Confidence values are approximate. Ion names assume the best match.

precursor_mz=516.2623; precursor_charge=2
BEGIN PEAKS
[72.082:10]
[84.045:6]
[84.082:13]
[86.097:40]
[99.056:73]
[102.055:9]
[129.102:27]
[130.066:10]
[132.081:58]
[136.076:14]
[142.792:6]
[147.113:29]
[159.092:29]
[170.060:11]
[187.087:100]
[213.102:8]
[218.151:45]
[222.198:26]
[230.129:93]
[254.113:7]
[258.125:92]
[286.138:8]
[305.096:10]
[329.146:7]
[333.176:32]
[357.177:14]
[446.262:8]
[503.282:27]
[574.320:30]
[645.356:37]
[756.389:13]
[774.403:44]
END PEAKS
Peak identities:
y(1) +K	147.11
y(2) +A	218.15
y(3) +D	333.18
y(4) +I	446.26
y(5) +G	503.28
y(6) +A	574.32
y(7) +A	645.36
y(8) +E	774.40
b(2) +AW	258.13
y(1)-H2O	129.10
y(8)-H2O	756.39
a(2)	230.13
internal GID	286.14
internal EAAG	329.15
internal AGID	357.18
Imm-E-H2O	84.05
Imm-K-NH3	84.08
Imm-L/I	86.10
Imm-E	102.06
Imm-W	159.09
Leading candidate: AWEAAGIDAK
Chance of being right: 0.99
Elemental formula: C46H70N12O15 | Theoretical neutral mass: 1030.5084 Da | Backbone bonds with an ion: 8 of 9 | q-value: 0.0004 | Taxon: Sordaria macrospora | Neutral mass: 1030.510 Da | Stretches of unproven order: A1-W2

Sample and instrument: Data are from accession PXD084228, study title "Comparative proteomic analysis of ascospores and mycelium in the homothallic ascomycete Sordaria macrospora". Organism of origin: Sordaria macrospora. Sample details: genotype: wild type; medium: SWG medium. Proteolytic enzyme: trypsin. The peptide ions were fragmented by HCD; the mass spectrometer was Q Exactive HF.